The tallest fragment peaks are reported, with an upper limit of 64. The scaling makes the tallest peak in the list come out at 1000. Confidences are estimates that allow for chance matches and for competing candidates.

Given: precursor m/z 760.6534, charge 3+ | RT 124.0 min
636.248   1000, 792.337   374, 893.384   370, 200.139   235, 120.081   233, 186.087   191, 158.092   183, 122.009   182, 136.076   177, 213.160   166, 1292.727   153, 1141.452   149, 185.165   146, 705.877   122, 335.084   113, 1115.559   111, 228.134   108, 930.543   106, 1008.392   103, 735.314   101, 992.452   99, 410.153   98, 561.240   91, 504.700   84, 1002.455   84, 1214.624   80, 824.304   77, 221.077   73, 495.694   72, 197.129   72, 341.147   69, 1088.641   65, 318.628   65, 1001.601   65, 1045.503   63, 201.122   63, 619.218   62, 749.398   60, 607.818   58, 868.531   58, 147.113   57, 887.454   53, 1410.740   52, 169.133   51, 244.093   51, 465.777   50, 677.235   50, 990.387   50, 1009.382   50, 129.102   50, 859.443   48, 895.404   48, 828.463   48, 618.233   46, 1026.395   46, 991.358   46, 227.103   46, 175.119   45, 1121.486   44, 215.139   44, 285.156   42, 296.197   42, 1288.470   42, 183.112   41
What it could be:
1. NAC[+45.9877]VDQFTTLC[+45.9877]VTGVPENC[+45.9877]K (almost certain, 99%)
Mods: methylthio (MMTS) blocking on C3, methylthio (MMTS) blocking on C11 and methylthio (MMTS) blocking on C19
Molecular formula: C92H150N24O31S6
Calculated monoisotopic mass: 2278.9223 Da
Precursor mass error: +7.0 ppm
Bond coverage: 13 of 19
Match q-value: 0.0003
Protein's organism: Rattus norvegicus
Order not fixed by the main ion series: N1-A2, V4-Q6, P16-E17, N18-C19
Annotation: y5 = 636.25, y7 = 792.34, y8 = 893.38, imm. F = 120.08, b2 = 186.09, a2 = 158.09, y10 = 1141.45, b3 = 335.08, b9-H2O = 1008.39, y6 = 735.31, y9 = 992.45, y3 = 410.15, b7 = 824.30, int. VP = 197.13, int. PEN = 341.15, y5²⁺ = 318.63, int. VT = 201.12, y5-NH3 = 619.22, y1 = 147.11, int. VP-CO = 169.13, int. DQ = 244.09, b6 = 677.24, b9-NH3 = 1009.38, y1-H2O = 129.10, y5-H2O = 618.23, b9 = 1026.40, int. PE = 227.10, int. TL = 215.14, b11 = 1288.47, int. VT-H2O = 183.11

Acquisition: Taxonomy: Rattus norvegicus. The sample: strain: BXH6 recombinant inbred; material: liver; genotype: wild type. enzyme=trypsin. The fragmentation method was HCD, and the measurements were made on Orbitrap Exploris 480.